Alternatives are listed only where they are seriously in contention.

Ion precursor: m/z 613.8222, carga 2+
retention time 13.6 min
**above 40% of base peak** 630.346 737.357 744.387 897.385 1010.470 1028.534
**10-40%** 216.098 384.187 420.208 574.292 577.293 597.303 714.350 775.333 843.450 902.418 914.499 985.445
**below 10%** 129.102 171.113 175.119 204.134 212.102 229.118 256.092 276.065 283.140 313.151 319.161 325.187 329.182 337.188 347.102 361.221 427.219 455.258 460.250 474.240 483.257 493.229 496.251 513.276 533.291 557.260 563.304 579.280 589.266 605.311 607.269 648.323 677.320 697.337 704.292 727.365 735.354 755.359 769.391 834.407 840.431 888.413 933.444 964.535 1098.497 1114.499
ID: TPNAVNPITDGK - 99%
Mods: none | Cleavages seen: 10 of 11 | Measured neutral mass: 1225.630 Da | Order not shown by the fragments: G11-K12
Fragment assignments: 129.102 -> y1-H2O, 171.113 -> a2, 204.134 -> y2, 283.140 -> PNA internal, 313.151 -> b3, 319.161 -> y3, 325.187 -> NPI internal, 384.187 -> b4, 420.208 -> y4, 427.219 -> PITD internal, 455.258 -> a5, 483.257 -> b5, 496.251 -> PNAVN internal, 533.291 -> y5, 563.304 -> y11 2+, 579.280 -> b6-H2O, 597.303 -> b6, 605.311 -> p-NH3 2+, 630.346 -> y6, 677.320 -> b7-NH3, 727.365 -> y7-NH3, 744.387 -> y7, 843.450 -> y8, 914.499 -> y9, 1028.534 -> y10
Probably mixed in: TNLC(cam)YNAVDR, 2+, precursor 613.28. Ions: 175.119 -> y1, 216.098 -> b2, 329.182 -> b3, 460.250 -> y4, 574.292 -> y5, 737.357 -> y6, 897.385 -> y7, 1010.470 -> y8

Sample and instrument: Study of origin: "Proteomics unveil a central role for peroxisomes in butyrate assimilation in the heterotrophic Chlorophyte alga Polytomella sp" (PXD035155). Organism(s): Polytomella sp. SAG 198.80. Sample details: strain: SAG 198.80; material: cells; medium: HBP medium with butyrate (1 gC/L); time: exponential growth phase. The proteins had been digested by trypsin. Acquired on Q Exactive HF.